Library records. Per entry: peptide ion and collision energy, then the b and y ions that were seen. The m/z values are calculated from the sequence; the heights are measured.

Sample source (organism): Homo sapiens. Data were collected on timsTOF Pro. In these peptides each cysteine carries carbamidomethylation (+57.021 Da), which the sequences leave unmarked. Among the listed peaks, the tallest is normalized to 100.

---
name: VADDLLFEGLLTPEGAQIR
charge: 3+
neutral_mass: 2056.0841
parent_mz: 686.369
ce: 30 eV
mz_array: [385.711, 401.167, 436.235, 487.299, 514.251, 544.320, 627.335, 673.363, 770.416, 772.428, 774.403, 871.463, 903.446, 960.467, 984.547, 1073.551, 1186.635]
intensity_array: [100, 66, 62, 6, 53, 52, 54, 43, 79, 78, 14, 38, 55, 52, 36, 27, 43]
ion: ["y7²⁺", "b4", "y8²⁺", "y4", "b5", "y5", "b6", "y6", "y7", "y14²⁺", "b7", "y8", "b8", "b9", "y9", "b10", "b11"]

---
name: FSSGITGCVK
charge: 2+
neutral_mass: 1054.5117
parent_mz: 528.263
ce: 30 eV
mz_array: [379.161, 564.281, 677.365, 734.387, 821.419, 908.451]
intensity_array: [81, 47, 100, 39, 51, 20]
ion: ["b4", "y5", "y6", "y7", "y8", "y9"]

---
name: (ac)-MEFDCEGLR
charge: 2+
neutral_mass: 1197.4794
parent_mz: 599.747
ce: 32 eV
mz_array: [345.224, 634.298, 749.325, 896.393, 1025.436]
intensity_array: [77, 100, 75, 80, 59]
ion: ["y3", "y5", "y6", "y7", "y8"]

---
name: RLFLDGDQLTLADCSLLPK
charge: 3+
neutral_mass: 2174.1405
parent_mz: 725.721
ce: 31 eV
mz_array: [357.250, 417.261, 529.785, 530.345, 580.309, 645.372, 702.393, 817.420, 832.423, 903.460, 945.479, 1016.544, 1058.563, 1159.611, 1272.695]
intensity_array: [100, 59, 91, 61, 65, 14, 30, 70, 77, 54, 45, 54, 35, 19, 63]
ion: ["y3", "b3", "b9²⁺", "b4", "b10²⁺", "b5", "b6", "b7", "y7", "y8", "b8", "y9", "b9", "b10", "b11"]

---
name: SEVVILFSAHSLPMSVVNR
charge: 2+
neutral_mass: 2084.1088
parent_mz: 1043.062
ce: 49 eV
mz_array: [217.082, 289.162, 316.150, 528.303, 788.455, 802.424, 915.508, 1002.540, 1170.615, 1444.737, 1557.821]
intensity_array: [76, 69, 100, 46, 56, 54, 41, 10, 48, 27, 88]
ion: ["b2", "y2", "b3", "b5", "b7", "y7", "y8", "y9", "b11", "y13", "y14"]